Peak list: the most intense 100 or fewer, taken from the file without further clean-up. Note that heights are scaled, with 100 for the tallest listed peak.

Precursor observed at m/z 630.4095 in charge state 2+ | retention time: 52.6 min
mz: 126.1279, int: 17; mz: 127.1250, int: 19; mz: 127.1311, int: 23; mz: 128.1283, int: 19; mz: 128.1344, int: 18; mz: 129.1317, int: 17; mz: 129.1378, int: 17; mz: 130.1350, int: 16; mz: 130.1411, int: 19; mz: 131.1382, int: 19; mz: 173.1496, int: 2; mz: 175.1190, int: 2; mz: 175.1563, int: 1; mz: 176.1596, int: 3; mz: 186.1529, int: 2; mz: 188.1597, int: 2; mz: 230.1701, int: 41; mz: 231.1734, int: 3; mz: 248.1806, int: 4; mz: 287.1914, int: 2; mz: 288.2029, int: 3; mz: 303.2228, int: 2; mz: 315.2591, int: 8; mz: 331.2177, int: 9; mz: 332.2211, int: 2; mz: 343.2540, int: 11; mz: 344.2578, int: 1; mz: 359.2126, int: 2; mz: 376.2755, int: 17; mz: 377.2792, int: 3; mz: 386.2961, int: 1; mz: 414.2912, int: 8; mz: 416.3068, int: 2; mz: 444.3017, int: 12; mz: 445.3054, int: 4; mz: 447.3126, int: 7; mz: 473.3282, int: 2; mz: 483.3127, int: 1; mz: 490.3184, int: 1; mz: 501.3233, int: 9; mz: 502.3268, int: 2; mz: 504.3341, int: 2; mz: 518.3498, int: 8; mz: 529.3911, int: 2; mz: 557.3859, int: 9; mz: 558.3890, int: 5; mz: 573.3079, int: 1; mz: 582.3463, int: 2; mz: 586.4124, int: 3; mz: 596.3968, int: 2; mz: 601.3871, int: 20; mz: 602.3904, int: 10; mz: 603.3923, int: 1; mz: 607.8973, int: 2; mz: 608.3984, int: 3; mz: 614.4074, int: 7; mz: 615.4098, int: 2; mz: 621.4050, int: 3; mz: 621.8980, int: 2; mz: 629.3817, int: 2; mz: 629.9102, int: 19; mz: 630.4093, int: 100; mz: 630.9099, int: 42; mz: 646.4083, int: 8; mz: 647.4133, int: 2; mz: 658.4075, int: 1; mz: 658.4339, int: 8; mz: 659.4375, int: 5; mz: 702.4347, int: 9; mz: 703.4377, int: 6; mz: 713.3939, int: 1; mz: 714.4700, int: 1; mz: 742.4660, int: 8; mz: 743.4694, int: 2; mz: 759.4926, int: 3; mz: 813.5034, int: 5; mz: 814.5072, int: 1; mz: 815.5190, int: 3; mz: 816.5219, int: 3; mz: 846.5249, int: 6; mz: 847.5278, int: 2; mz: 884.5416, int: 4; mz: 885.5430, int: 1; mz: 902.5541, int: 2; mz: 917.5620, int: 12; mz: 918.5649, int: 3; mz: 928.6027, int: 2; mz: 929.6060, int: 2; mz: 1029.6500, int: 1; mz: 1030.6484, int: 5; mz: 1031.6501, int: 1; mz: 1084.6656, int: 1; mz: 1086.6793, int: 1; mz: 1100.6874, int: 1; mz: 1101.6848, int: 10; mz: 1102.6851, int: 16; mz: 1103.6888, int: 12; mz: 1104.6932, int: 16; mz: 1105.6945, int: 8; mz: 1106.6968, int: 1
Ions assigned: 376.2755: y1 +K[TMT6plex], 447.3126: y2 +A, 518.3498: y3 +A, 646.4083: y4 +Q, 759.4926: y5 +I, 846.5249: y6 +S, 917.5620: y7 +A, 343.2540: b1 +[TMT6plex]-I, 414.2912: b2 +A, 501.3233: b3 +S, 614.4074: b4 +I, 742.4660: b5 +Q, 813.5034: b6 +A, 884.5416: b7 +A, 483.3127: b3-H2O, 596.3968: b4-H2O, 315.2591: a1, 386.2961: a2, 473.3282: a3, 586.4124: a4, 714.4700: a5, 621.4050: precursor-H2O^2+, 621.8980: precursor-NH3^2+, 630.4093: precursor^2+, 230.1701: intact tag, 126.1279: tag reporter, 127.1250: tag reporter, 127.1311: tag reporter, 128.1283: tag reporter, 128.1344: tag reporter, 129.1317: tag reporter, 129.1378: tag reporter, 130.1350: tag reporter, 130.1411: tag reporter, 131.1382: tag reporter, 231.1734: intact tag 13C, 344.2578: b1 13C, 377.2792: y1 13C, 502.3268: b3 13C, 615.4098: b4 13C, 630.9099: precursor^2+ 13C, 647.4133: y4 13C, 743.4694: b5 13C, 814.5072: b6 13C, 847.5278: y6 13C, 885.5430: b7 13C, 918.5649: y7 13C
Proposed peptide: [TMT6plex]-IASIQAAK[TMT6plex]
Match confidence: 0.99
Mods: a TMT 6/10/11-plex tag on the N-terminus and a TMT 6/10/11-plex tag on K8; Mass error: +2.4 ppm; Matched intensity: 68%; Bonds covered: 7 of 7; Source protein: Hulk, isoform F (hlk, E1JGY6); Organism: Drosophila melanogaster; Observed mass: 1258.804 Da; Order not shown by the fragments: none

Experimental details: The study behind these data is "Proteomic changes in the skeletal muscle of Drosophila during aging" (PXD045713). Taxonomy: Drosophila melanogaster. Conditions of this sample: run type: fraction series; strain: w1118; material: thorax (skeletal muscle), male; mixed conditions: age 1 week and 8 weeks; fraction: 7. Proteins were digested with trypsin. Fragment spectra were generated by HCD and measured on Orbitrap Fusion.